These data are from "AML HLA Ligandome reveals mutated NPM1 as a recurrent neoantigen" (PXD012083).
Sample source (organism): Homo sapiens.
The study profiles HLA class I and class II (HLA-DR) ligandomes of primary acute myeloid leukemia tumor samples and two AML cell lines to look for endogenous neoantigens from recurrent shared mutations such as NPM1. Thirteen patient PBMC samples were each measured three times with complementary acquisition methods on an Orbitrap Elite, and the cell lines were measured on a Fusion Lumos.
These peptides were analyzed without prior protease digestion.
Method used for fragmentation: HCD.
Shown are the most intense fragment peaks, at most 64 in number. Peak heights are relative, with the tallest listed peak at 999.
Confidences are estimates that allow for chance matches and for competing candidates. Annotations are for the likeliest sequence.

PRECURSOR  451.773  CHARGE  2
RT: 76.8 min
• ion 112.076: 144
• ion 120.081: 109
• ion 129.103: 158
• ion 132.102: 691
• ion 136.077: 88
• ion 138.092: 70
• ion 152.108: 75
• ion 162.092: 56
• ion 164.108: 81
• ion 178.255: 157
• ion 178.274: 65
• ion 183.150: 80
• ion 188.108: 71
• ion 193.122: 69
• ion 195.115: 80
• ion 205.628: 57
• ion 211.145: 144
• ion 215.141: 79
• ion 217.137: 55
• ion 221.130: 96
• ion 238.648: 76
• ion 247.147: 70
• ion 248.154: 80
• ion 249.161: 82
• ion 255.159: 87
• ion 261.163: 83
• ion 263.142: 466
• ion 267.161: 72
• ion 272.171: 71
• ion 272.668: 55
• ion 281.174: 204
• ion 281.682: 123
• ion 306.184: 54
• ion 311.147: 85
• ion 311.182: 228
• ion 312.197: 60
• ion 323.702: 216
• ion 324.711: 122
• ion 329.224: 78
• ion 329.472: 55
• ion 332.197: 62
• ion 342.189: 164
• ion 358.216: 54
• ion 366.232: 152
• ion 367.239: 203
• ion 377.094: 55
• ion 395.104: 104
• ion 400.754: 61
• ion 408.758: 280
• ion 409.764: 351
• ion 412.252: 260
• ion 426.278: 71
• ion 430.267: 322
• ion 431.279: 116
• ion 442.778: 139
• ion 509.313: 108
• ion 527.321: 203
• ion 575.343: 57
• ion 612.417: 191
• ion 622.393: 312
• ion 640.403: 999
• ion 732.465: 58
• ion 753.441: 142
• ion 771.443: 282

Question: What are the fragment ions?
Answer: y1 = 132.102, y2 = 263.142, b4 = 430.267, b5 = 527.321, b6 = 640.403, b7 = 771.443, y3-18 = 358.216, b4-18 = 412.252, b5-18 = 509.313, b5-18^2 = 255.159, b6-18 = 622.393, b7-18 = 753.441, int PL-28 = 183.150, int PL = 211.145, int IT = 215.141

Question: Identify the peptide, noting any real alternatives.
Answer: KSITPLML
Reliability: confident
Alternative assignments: none in contention

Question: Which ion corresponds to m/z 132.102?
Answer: The ion y1 gives the peak at m/z 132.102; it corresponds to the last residue (L), charge 1+.